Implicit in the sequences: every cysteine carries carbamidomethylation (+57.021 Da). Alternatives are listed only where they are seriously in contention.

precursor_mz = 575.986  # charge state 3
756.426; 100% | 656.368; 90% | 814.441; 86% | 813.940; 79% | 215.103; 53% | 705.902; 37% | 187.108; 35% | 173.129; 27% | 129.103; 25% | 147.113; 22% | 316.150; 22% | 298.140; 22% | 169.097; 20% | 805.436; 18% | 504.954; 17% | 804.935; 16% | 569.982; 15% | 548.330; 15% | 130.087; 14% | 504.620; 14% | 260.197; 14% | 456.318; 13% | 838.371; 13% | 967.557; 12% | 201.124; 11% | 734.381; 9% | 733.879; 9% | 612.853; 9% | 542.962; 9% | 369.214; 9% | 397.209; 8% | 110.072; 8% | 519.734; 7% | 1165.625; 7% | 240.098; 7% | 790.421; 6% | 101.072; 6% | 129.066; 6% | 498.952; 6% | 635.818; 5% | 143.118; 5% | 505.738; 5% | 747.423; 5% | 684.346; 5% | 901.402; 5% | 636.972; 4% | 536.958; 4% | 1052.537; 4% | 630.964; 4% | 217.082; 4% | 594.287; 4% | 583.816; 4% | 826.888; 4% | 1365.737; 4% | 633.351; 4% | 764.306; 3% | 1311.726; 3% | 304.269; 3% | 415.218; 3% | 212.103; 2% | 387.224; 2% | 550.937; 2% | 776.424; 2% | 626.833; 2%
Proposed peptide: VDTVSEKPREEPVLK
Est. probability: 99%
Mods: none
Calculated monoisotopic mass: 1724.9309 Da
Bonds covered: 11 of 14
Source protein: Histone-lysine N-methyltransferase NSD3 (NSD3, Q9BZ95)
Taxon: Homo sapiens
Observed mass: 1724.936 Da
Ions assigned:
756.426; 100% y13^2 | 656.368; 90% y11^2 | 814.441; 86% y14^2 13C | 813.940; 79% y14^2 | 215.103; 53% b2 | 705.902; 37% y12^2 | 187.108; 35% a2 | 173.129; 27% int. TV-28 | 129.103; 25% y1-18 | 147.113; 22% y1 | 316.150; 22% b3 | 298.140; 22% b3-18 | 169.097; 20% ? | 805.436; 18% y14-18^2 13C | 504.954; 17% y13^3 13C | 804.935; 16% y14-18^2 | 569.982; 15% precursor-18^3 | 548.330; 15% y9^2 | 130.087; 14% y1-17 | 504.620; 14% y13^3 | 260.197; 14% y2 | 456.318; 13% y4 | 838.371; 13% ? | 967.557; 12% y8 | 201.124; 11% int. TV | 734.381; 9% b13^2 13C | 733.879; 9% b13^2 | 612.853; 9% y10^2 | 542.962; 9% y14^3 | 369.214; 9% ? | 397.209; 8% b4-18 | 110.072; 8% ? | 519.734; 7% ? | 1165.625; 7% ? | 240.098; 7% ? | 790.421; 6% b14^2 | 101.072; 6% ? | 129.066; 6% ? | 498.952; 6% ? | 635.818; 5% b11^2 | 143.118; 5% ? | 505.738; 5% ? | 747.423; 5% y13-18^2 | 684.346; 5% b12^2 | 901.402; 5% ? | 636.972; 4% ? | 536.958; 4% ? | 1052.537; 4% ? | 630.964; 4% ? | 217.082; 4% int. DT | 594.287; 4% ? | 583.816; 4% ? | 826.888; 4% ? | 1365.737; 4% ? | 633.351; 4% ? | 764.306; 3% ? | 1311.726; 3% y11 | 304.269; 3% ? | 415.218; 3% b4 | 212.103; 2% ? | 387.224; 2% a4 | 550.937; 2% ? | 776.424; 2% ? | 626.833; 2% ?

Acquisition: Sample organism: Homo sapiens. Proteins were subjected to digestion with trypsin. The peptide ions were fragmented by HCD.